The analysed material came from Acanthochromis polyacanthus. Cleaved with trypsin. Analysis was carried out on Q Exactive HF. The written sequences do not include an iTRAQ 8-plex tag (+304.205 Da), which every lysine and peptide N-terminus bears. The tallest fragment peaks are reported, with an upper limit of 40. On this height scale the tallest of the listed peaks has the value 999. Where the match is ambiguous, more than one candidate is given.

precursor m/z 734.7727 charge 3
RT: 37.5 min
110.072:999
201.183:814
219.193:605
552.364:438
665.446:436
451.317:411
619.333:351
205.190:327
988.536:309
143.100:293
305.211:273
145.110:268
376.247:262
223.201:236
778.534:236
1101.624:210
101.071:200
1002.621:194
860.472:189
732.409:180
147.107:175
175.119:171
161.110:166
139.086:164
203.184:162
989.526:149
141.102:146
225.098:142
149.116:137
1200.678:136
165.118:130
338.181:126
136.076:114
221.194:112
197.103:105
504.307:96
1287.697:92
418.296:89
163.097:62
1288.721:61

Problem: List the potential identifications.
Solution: AQDLQQLVSHLITK [0.99]

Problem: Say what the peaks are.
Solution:
  110.072 immonium H
  552.364 y2
  665.446 y3
  451.317 y1
  619.333 b3
  988.536 b6
  305.211 cleaved tag
  376.247 b1
  778.534 y4
  1101.624 b7
  101.071 immonium Q
  1002.621 y6
  860.472 b5
  732.409 b4
  225.098 int SH
  1200.678 b8
  338.181 int SHL
  197.103 int SH-CO
  504.307 b2
  1287.697 b9

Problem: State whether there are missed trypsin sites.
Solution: None present.